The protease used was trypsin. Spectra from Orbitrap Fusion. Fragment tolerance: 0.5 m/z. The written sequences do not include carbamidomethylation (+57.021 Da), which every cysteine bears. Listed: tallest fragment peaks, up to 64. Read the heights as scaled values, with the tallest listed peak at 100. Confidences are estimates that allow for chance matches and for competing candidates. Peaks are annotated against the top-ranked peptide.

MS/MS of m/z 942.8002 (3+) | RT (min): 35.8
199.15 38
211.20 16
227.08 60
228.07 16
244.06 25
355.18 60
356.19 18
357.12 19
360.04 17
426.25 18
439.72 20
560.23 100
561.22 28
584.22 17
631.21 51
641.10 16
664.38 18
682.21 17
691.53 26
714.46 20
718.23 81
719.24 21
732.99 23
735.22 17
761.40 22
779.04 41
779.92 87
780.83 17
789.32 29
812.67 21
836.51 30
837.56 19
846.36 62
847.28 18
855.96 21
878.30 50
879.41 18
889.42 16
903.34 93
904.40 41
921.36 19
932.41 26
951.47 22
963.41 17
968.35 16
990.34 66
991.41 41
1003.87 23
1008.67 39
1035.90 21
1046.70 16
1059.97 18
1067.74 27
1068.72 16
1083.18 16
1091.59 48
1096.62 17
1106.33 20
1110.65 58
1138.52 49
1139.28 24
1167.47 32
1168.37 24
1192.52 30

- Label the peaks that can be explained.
  560.23 y6; 631.21 y7; 789.32 y9; 846.36 y10; 903.34 y11; 990.34 y12; 1091.59 y13; 1192.52 y14; 1046.70 y21 2+; 227.08 b2; 355.18 b3; 735.22 b6; 921.36 b7; 199.15 a2; 718.23 y8 or y16 2+; 356.19 b3 isotope; 561.22 y6 isotope; 847.28 y10 isotope; 904.40 y11 isotope; 991.41 y12 isotope

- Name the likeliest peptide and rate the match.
  LLQPPWWDELNELTTSGGASAPASSAK (99%)

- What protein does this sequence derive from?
  LD17181p (cic-RA, D0IQJ5, Drosophila melanogaster), residues 150 to 176; the same sequence is also encoded elsewhere (other genes: 1).